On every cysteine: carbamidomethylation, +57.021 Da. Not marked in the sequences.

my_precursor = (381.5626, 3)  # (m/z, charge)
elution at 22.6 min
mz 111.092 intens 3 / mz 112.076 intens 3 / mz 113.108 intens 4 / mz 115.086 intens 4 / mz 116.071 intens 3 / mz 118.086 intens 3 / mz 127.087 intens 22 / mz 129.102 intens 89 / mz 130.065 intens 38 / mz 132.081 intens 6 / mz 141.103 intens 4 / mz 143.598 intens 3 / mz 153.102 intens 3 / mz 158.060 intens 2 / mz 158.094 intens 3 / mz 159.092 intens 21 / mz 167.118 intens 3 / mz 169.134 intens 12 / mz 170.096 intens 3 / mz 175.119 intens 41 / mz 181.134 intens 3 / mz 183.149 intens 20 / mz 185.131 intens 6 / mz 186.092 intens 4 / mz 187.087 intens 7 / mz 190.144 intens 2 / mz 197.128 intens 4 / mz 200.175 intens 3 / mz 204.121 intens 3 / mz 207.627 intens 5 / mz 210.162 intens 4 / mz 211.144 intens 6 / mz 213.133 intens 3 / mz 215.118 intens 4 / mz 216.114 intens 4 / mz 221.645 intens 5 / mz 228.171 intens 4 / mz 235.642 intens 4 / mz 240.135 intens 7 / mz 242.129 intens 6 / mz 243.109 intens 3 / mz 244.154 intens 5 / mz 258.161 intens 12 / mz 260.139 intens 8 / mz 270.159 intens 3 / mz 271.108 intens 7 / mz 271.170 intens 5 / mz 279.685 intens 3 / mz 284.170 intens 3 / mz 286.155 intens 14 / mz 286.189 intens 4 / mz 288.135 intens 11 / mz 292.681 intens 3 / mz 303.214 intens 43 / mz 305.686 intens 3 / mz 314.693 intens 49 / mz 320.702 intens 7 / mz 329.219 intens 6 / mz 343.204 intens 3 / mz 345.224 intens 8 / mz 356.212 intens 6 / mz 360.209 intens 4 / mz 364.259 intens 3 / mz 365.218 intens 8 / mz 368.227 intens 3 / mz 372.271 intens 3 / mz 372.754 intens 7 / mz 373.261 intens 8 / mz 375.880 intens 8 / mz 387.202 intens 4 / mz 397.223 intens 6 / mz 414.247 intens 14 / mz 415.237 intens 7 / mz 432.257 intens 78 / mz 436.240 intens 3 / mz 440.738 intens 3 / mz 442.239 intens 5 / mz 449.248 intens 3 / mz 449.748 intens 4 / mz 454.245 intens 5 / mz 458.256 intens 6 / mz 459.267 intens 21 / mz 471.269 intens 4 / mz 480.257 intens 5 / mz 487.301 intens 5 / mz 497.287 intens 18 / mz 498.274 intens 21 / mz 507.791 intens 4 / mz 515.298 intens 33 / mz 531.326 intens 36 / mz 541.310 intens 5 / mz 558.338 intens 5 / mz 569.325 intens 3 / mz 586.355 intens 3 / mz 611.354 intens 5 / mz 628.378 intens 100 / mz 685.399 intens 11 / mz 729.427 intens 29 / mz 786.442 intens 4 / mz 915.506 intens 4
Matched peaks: y2-17^2 143.598, y1-17 158.094, imm. W 159.092, int(PV-28) 169.134, y1 175.119, int(PV) 197.128, a2 200.175, b3^2 207.627, b2-18 210.162, b2-17 211.144, b2 228.171, int(VW-28) 258.161, int(WT-28) 260.139, int(VW) 286.155, y2-17 286.189, int(WT) 288.135, y2 303.214, y5-18^2 305.686, y5^2 314.693, b6^2 356.212, y6^2 365.218, int(VWT) 387.202, b3-17 397.223, b3 414.247, y3 432.257, y7-18^2 449.248, y7-17^2 449.748, y7^2 458.256, a4 487.301, b4-18 497.287, b4-17 498.274, y8^2 507.791, b4 515.298, y4 531.326, y5-17 611.354, y5 628.378, y6 729.427, y7 915.506
Matches:
  KVWTPVEKR, probability 0.99
Modified residues: none; Chemical formula: C53H87N15O13; Calculated monoisotopic mass: 1141.6608 Da; Precursor error: +4.5 ppm; Intensity explained: 59%; Bonds covered: 8 of 8; Protein: Protein FAM53B (FAM53B, Q14153); Position in protein: 136-144; Organism: Homo sapiens; Measured neutral mass: 1141.666 Da; Order taken from the database: none

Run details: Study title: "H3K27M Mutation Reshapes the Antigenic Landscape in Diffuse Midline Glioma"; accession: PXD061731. This sample is of Homo sapiens origin. Sample conditions: strain: BT245; material: cells; genotype: H3K27M knockout (mutant H3F3A allele disrupted); health: diffuse midline glioma, H3K27-altered; treatment: untreated; medium: tumour stem medium; extract: HLA class I immunoprecipitation (W6/32). Digestion enzyme: none used. The peptide ions were fragmented by HCD; the mass spectrometer was Orbitrap Exploris 480.